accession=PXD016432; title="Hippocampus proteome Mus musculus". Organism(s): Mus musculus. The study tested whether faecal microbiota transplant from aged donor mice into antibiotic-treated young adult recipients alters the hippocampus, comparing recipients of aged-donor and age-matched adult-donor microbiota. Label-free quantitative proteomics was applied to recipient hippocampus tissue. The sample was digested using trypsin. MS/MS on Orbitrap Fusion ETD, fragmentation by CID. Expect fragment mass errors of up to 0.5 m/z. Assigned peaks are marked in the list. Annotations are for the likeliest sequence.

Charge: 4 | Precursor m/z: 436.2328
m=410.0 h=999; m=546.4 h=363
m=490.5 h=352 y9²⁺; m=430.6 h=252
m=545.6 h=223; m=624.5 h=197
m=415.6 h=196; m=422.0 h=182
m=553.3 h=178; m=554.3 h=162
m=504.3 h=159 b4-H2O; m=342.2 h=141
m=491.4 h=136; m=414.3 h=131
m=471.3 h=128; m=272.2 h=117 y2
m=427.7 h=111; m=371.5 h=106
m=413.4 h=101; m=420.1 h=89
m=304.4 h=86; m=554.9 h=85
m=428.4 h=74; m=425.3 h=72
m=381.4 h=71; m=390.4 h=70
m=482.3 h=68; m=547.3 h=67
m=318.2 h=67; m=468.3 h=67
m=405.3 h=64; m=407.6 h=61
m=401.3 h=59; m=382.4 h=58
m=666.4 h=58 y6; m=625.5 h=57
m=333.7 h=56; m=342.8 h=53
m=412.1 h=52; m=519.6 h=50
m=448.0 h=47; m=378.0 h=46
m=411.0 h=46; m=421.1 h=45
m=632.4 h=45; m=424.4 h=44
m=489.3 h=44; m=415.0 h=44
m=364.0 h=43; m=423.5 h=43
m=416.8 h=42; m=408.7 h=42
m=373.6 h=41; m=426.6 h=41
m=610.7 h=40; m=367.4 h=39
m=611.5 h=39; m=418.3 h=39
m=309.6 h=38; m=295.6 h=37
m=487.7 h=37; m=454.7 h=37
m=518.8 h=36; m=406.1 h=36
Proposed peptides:
1) KH[+57.0215]QALQAEIAGHEPR, probability 55%
2) [+57.0215]-KHQALQAEIAGHEPR, probability 20%